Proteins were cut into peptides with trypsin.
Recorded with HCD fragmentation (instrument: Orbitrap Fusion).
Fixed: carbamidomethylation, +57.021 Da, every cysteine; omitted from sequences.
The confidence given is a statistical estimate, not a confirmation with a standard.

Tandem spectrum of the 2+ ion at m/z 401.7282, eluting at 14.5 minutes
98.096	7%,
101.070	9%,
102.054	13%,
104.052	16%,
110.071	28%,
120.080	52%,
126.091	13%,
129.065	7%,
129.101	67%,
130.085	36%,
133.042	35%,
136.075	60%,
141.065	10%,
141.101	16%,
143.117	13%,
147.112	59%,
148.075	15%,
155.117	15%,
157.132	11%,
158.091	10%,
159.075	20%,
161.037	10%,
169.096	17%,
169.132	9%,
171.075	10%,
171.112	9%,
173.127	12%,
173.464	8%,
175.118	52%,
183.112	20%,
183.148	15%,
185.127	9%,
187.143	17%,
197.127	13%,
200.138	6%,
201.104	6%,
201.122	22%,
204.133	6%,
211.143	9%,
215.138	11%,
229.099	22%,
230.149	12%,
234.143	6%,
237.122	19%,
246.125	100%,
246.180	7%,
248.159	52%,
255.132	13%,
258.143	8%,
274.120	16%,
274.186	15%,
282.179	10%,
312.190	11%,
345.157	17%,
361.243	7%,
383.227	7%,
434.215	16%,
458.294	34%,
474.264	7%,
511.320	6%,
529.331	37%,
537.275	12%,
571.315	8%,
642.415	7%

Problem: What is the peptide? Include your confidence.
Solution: CLAPITK (confidence 0.99)

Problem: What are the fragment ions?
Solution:
y1-H2O: 129.101
y1-NH3: 130.085
a1: 133.042
y1: 147.112
y2-H2O: 230.149
a2: 246.125
y2: 248.159
b2: 274.120
int. LAP: 282.179
int. PIT: 312.190
b3: 345.157
y3: 361.243
int. APIT: 383.227
y4: 458.294
y5-H2O: 511.320
y5: 529.331
y6: 642.415

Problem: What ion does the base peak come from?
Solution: Ion: a2. m/z: 246.125. Corresponds to the first 2 residues (CL), charge 1+, minus CO.

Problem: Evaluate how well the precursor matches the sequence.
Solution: Theoretical m/z 401.7282; mass error 0.0 ppm.

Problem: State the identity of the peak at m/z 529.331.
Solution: It is y5 at m/z 529.331: the last 5 residues (APITK), charge 1+.